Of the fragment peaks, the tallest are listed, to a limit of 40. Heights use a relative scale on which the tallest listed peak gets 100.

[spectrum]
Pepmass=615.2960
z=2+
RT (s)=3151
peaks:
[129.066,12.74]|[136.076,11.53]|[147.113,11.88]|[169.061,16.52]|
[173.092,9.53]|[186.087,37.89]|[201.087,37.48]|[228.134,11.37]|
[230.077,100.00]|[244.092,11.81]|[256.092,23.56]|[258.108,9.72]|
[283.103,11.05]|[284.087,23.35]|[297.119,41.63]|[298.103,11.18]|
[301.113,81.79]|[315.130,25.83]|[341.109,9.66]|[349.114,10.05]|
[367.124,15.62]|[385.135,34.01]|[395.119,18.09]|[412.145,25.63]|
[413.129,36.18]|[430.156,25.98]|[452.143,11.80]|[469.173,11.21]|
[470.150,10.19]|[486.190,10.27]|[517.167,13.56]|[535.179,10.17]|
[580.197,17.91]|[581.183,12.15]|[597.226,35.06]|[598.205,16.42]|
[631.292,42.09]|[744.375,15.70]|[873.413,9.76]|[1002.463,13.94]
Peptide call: INEELPEEEK (90%)
Elemental formula: C52H84N12O22
Explained intensity: 12%
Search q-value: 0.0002
Observed mass: 1228.577 Da
Labelled peaks: 147.11 [y1] | 228.13 [b2] | 631.29 [y5] | 744.38 [y6] | 873.41 [y7] | 1002.46 [y8]

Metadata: enzyme=trypsin. Fragmentation was carried out by HCD.